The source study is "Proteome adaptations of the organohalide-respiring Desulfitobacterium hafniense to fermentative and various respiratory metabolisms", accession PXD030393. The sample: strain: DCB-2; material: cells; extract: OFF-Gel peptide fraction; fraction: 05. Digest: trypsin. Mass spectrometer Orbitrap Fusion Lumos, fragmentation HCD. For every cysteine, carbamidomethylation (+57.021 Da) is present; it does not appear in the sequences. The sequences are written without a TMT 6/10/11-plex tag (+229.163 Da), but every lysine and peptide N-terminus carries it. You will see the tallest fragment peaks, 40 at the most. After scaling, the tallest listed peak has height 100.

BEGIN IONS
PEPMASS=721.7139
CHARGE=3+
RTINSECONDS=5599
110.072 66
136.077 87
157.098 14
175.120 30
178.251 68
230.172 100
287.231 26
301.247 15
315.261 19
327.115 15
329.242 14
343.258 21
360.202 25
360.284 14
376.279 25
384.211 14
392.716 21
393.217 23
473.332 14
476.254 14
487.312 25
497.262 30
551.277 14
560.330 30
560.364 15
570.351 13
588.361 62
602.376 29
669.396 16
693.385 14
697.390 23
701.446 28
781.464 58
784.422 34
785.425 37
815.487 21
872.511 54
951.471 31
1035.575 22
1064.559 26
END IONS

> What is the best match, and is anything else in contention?
SLGTLNGYIEEM[Oxidation]IHGQR
Probability: 98%
Alternatives: none found

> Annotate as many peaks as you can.
H immonium 110.07; Y immonium 136.08; y1 175.12; tag ion 230.17; y3 360.20; b3 487.31; y4 497.26; a4 560.36; b4-H2O 570.35; b4 588.36; y6-CH4SO 693.39; b5 701.45; b6 815.49; b7 872.51; y8-CH4SO 951.47; b8 1035.58; y9-CH4SO 1064.56

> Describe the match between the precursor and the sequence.
That is an error of +9.5 ppm, since the calculated m/z is 721.7070.

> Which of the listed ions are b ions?
b3, b4, b5, b6, b7 and b8.

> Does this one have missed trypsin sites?
No missed sites.

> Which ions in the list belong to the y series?
y1, y3 and y4.